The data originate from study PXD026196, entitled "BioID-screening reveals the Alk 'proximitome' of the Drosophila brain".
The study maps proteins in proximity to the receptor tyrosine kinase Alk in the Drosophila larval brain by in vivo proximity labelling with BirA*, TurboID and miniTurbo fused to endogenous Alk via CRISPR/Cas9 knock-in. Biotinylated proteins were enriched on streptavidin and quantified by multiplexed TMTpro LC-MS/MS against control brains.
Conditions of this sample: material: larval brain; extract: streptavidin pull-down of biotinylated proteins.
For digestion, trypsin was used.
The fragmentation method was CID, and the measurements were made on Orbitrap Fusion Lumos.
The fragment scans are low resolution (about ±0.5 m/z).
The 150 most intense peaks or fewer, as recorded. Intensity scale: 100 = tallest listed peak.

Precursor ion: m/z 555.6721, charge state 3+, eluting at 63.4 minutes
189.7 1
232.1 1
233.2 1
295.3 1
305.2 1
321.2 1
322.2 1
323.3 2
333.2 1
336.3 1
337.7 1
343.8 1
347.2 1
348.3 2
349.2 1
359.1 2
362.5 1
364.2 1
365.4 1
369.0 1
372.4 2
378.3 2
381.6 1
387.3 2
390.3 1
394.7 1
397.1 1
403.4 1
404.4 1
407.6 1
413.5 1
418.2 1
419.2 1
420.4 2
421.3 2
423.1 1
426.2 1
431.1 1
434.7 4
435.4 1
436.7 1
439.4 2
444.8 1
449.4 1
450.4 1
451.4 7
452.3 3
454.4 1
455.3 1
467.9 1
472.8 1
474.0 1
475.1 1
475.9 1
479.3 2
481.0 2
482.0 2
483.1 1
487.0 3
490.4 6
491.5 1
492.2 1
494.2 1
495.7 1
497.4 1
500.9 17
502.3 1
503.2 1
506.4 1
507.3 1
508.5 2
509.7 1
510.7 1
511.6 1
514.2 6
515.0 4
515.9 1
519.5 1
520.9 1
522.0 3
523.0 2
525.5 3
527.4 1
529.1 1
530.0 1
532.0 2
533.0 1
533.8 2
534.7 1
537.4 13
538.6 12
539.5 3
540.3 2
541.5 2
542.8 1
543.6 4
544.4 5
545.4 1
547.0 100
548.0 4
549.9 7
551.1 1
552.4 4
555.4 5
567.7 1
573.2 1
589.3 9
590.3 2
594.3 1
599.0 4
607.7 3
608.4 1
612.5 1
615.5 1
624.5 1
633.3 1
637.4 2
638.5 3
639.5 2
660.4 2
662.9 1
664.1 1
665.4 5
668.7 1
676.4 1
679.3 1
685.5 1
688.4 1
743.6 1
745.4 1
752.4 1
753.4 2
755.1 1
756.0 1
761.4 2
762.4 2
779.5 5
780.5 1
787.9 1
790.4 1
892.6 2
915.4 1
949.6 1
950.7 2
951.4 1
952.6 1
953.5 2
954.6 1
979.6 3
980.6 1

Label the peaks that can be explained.
451.4 y1 +K[TMTpro] | 552.4 y2 +T | 665.4 y3 +L | 779.5 y4 +N | 892.6 y5 +L | 979.6 y6 +S | 490.4 y6++ | 589.3 b2 +[TMTpro]-FH | 387.3 b4++ +PS | 500.9 b6++ +LN | 590.3 b2 M+1 | 780.5 y4 M+1 | 980.6 y6 M+1

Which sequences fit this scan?
[TMTpro]-FHPSLNLTK[TMTpro] 99%

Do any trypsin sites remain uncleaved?
No.